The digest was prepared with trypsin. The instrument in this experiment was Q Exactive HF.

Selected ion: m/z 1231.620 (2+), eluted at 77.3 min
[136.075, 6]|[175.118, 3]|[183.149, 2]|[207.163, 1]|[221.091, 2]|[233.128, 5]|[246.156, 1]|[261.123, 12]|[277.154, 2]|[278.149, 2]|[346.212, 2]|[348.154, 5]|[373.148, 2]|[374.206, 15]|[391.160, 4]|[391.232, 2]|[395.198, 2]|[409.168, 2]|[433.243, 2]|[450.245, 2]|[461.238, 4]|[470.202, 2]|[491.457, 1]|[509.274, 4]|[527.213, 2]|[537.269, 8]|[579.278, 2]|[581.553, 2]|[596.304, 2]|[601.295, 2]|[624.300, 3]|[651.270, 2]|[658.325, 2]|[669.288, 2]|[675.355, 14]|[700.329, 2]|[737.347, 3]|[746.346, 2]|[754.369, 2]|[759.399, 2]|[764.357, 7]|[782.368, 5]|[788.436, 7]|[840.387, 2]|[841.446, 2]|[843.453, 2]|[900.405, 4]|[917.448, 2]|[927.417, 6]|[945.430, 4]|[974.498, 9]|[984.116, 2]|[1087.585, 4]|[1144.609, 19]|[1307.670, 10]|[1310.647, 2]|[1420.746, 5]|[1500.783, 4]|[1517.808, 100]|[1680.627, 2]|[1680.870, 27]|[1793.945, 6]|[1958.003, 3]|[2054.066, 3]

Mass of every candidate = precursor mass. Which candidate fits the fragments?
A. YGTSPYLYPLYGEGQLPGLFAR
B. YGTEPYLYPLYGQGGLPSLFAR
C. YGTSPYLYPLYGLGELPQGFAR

C - YGTSPYLYPLYGLGELPQGFAR. Ion matches (b and y): 16 for A, 3 for B and 20 for C.

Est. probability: 99%
Assignments:
ion	m/z
Imm-Y	136.075
y1	175.118
b2	221.091
int. PY-CO	233.128
y2	246.156
int. PY	261.123
int. YL	277.154
int. SPY	348.154
int. PYL	374.206
b4-H2O	391.160
b4	409.168
y4	450.245
int. SPYL	461.238
int. PYLY	537.269
b6-H2O	651.270
y6-NH3	658.325
b6	669.288
y6	675.355
a7	754.369
y14 2+	759.399
b7-H2O	764.357
b7	782.368
y7	788.436
b8-H2O	927.417
b8	945.430
y9	974.498
y10	1087.585
y11	1144.609
y12	1307.670
y13	1420.746
y14-NH3	1500.783
y14	1517.808
y15	1680.870
y16	1793.945
y18	2054.066